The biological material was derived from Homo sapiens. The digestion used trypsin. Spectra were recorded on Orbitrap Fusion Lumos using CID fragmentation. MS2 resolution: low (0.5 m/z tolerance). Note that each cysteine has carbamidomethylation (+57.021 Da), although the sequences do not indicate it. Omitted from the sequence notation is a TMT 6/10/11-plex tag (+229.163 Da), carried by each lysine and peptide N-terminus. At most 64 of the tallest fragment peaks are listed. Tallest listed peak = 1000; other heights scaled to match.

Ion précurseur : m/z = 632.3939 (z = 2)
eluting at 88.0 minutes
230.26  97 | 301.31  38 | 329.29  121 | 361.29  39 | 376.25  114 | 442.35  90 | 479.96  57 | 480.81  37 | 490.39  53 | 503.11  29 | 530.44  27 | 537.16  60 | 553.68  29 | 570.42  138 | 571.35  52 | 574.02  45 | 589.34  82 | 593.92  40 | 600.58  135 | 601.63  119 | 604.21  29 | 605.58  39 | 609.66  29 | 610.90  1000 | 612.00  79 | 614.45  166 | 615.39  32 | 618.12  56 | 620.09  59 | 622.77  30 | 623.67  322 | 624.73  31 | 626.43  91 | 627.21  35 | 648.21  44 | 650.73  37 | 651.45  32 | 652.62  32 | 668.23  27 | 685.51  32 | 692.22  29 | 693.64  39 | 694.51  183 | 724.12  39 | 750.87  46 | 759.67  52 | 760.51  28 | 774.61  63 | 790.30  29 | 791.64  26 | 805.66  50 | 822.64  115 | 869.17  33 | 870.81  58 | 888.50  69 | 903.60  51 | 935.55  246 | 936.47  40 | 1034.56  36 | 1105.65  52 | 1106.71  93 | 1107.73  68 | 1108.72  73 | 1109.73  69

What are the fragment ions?
376.25: y1
490.39: y2
694.51: y4
822.64: y5
935.55: y6
329.29: b1
442.35: b2
570.42: b3
774.61: b5
888.50: b6
301.31: a1
623.67: precursor-H2O^2
571.35: b3 M+1
936.47: y6 M+1

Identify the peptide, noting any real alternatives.
VLQGFNK - 0.98

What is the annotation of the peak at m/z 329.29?
At m/z 329.29: b1, corresponding to the first residue (V), charge 1+.